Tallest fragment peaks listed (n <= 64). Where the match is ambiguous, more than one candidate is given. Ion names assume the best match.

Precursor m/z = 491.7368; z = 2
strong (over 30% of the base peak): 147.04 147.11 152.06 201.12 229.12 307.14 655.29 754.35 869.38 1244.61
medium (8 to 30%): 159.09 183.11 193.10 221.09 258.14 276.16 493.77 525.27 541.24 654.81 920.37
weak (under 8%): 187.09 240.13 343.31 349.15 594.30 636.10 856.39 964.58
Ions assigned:
147.11 y1 +K
307.14 y2 +C[Carbamidomethyl]
541.24 y4 +SF
655.29 y5 +N
754.35 y6 +V
869.38 y7 +D
229.12 b2 +LD
201.12 a2
349.15 int(NSF)
Peptide call: LDVNSFC[Carbamidomethyl]K
Conf.: 99%
Lower-ranked matches: n/a
PTMs: carbamidomethylation on C7; Precursor mass error: +0.1 ppm; Share of listed intensity explained: 51%; Bonds covered: 6 of 7; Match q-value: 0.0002; Protein: Mediator of RNA polymerase II transcription subunit 13 (let-19, Q93442); Position in protein: 917-924; Taxon: Caenorhabditis elegans; Neutral mass: 981.459 Da

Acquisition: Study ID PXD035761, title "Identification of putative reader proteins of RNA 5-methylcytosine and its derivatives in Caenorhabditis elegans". organism=Caenorhabditis elegans. Experimental condition: material: whole worm lysate, RNA bait pulldown; time: gravid adult; medium: NGM plates with E. coli HB101. Peptides were produced with trypsin as the protease. Data acquired on Q Exactive. Peaks come from MaxQuant's processed lists, in which most multiply charged fragments are given as 1+.